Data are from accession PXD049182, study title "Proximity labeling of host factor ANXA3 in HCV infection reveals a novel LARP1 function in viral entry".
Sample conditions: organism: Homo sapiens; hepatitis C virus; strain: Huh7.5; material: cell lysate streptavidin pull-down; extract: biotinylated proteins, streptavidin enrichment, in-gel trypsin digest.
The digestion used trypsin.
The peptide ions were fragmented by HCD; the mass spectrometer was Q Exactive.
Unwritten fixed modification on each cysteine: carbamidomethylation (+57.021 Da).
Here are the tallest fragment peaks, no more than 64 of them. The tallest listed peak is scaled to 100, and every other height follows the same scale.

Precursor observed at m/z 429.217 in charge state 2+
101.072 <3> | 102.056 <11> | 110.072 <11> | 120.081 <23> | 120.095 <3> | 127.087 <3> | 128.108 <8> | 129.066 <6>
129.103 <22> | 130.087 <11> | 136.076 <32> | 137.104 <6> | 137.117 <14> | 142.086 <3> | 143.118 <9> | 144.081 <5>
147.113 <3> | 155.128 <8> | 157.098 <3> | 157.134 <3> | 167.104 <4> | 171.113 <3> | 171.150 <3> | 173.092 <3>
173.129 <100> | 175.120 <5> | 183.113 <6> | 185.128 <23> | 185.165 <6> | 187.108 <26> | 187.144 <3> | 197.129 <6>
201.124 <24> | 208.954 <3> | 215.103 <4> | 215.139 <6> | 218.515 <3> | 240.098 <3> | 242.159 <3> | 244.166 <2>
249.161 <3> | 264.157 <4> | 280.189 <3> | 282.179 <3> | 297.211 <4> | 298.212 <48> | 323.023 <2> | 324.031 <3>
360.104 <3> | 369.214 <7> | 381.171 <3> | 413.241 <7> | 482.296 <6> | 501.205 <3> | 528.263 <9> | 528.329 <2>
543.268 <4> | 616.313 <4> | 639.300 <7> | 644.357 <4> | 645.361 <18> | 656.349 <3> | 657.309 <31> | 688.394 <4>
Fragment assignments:
185.128	y1
298.212	y2
413.241	y3
528.263	y4
657.309	y5
201.124	b2
639.300	y5-18
183.113	b2-18
173.129	a2
360.104	int EDD
102.056	imm(E)
Plausible peptides:
  SLEDDIR[Label:13C(6)15N(4)]: 0.99
Mods: a heavy SILAC label on R7 | Bond coverage: 5 of 6 | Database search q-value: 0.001 | Source protein: Annexin A4 (ANXA4, P09525) | Observed mass: 856.419 Da | Order not fixed by the main ion series: S1-L2